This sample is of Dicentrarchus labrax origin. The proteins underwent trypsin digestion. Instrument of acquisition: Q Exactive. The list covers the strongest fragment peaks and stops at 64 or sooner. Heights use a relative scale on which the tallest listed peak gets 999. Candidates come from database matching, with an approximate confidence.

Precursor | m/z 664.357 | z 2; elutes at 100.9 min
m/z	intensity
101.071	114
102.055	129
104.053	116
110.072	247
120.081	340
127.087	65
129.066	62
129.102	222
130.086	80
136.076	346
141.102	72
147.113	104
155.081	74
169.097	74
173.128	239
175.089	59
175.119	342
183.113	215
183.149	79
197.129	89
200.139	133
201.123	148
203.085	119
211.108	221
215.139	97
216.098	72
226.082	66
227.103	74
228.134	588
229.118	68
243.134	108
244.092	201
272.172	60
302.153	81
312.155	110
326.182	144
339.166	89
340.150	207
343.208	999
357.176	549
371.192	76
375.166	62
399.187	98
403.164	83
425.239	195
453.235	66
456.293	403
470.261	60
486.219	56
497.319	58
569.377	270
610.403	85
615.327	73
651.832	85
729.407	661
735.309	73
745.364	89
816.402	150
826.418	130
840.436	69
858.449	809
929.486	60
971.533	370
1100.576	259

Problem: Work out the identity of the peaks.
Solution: y1 175.119, y3 343.208, y4 456.293, y5 569.377, y6 729.407, y7 858.449, y8 971.533, y9 1100.576, b2 228.134, b3 357.176, b4 470.261, y3-NH3 326.182, y7-H2O 840.436, b2-NH3 211.108, b3-H2O 339.166, b3-NH3 340.150, b4-NH3 453.235, a2 200.139, int PA-CO 141.102, int PA 169.097, int EL-CO 215.139, int NE-CO 216.098, int NE-H2O 226.082, int EL 243.134, int NE 244.092, int LEC[+57.0215] 403.164, int NELE 486.219, Imm-E 102.055

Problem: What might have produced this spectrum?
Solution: LNELEC[+57.0215]LLPAR [0.99]

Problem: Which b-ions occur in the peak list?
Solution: b2, b3 and b4.

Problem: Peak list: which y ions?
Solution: y1, y3, y4, y5, y6, y7, y8 and y9.